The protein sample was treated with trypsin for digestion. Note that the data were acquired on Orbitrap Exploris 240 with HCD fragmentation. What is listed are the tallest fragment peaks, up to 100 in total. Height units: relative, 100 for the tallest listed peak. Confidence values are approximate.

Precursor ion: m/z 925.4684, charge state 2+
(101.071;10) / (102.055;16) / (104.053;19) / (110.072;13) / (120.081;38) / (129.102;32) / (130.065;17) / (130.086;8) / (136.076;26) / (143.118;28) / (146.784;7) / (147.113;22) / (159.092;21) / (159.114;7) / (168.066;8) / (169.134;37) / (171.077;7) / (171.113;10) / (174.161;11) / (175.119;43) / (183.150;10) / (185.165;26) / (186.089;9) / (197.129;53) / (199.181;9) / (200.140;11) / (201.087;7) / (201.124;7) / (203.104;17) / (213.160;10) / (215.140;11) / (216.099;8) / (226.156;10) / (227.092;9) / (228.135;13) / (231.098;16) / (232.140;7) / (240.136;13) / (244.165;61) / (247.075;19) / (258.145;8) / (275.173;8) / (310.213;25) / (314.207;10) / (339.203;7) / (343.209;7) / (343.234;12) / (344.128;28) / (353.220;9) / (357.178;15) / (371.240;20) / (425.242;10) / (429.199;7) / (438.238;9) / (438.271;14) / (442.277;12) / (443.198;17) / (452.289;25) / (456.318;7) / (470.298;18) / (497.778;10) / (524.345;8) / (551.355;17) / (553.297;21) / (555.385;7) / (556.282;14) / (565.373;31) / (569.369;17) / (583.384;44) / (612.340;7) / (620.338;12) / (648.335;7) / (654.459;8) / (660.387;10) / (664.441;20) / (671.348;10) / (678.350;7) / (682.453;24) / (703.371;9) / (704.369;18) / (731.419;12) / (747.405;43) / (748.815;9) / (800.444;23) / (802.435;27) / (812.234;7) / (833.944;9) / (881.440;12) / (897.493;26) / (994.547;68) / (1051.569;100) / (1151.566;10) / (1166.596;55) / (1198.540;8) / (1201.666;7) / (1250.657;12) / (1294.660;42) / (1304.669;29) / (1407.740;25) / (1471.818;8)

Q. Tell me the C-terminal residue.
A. Arginine, symbol R.

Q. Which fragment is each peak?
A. 175.119 -> y1+ +R; 371.240 -> y3+ +PV; 442.277 -> y4+ +A; 800.444 -> y8+; 897.493 -> y9+ +P; 994.547 -> y10+ +P; 497.778 -> y10++; 1051.569 -> y11+ +G; 1166.596 -> y12+ +D; 1294.660 -> y13+ +Q; 1407.740 -> y14+ +L; 704.369 -> y14++; 802.435 -> y16++ +PV; 247.075 -> b2+ +DM; 344.128 -> b3+ +P; 443.198 -> b4+ +V; 556.282 -> b5+ +L; 310.213 -> internal-PVL; 357.178 -> internal-LQD; 438.271 -> internal-PVLQ; 553.297 -> internal-PVLQD; 101.071 -> Q immonium; 104.053 -> M immonium; 120.081 -> F immonium

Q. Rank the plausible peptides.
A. DMPVLQDGPPPGGFAPVR
Reliability: 99%
Lower-ranked matches: none in contention

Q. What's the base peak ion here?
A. The ion y11+ accounts for m/z 1051.569: the last 11 residues (GPPPGGFAPVR), charge 1+.

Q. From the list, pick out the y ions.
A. y1, y3, y4, y8, y9, y10, y11, y12, y13, y14 and y16.

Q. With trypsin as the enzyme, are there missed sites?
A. No missed cleavages.